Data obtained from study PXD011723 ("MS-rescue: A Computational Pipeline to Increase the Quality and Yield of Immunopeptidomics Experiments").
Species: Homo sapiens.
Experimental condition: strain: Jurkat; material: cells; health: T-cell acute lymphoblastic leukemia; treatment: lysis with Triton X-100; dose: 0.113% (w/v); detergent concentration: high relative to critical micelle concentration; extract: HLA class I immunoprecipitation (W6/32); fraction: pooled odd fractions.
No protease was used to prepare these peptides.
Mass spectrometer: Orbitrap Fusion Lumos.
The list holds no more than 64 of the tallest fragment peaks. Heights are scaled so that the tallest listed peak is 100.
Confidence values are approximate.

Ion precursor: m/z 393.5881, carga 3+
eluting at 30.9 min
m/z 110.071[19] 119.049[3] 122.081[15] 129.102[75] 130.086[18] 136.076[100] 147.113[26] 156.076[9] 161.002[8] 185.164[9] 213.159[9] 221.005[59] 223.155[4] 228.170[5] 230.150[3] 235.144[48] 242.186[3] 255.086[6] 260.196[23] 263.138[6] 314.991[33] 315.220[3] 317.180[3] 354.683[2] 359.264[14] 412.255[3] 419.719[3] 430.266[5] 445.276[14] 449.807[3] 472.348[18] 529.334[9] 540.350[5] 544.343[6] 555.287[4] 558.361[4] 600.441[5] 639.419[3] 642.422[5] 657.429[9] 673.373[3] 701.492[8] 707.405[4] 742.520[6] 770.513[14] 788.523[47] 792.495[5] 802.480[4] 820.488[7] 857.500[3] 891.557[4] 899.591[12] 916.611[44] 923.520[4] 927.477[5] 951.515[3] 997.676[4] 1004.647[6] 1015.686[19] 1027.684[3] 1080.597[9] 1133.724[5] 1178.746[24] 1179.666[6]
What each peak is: 136.076: immonium Y; 129.102: y1-18; 235.144: a2; 788.523: y7; 916.611: y8; 147.113: y1; 1178.746: precursor; 260.196: y2; 1015.686: y9; 472.348: y4; 130.086: y1-17; 770.513: y7-18; 445.276: internal KSTK; 359.264: y3; 899.591: y8-17; 185.164: internal LV-28; 213.159: internal LV; 701.492: y6; 820.488: b7; 263.138: b2; 430.266: internal STKL; 600.441: y5; 792.495: a7; 228.170: internal VK; 802.480: b7-18; 997.676: y9-18; 707.405: b6; 317.180: internal KST; 230.150: internal TK; 449.807: y8-18^2; 242.186: y2-18
Possible peptides:
1. YVKSTKLVLK - secure, 99%
Modifications: none | Matched intensity: 68% | Backbone bonds with an ion: 9 of 9 | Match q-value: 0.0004 | Neutral mass: 1177.742 Da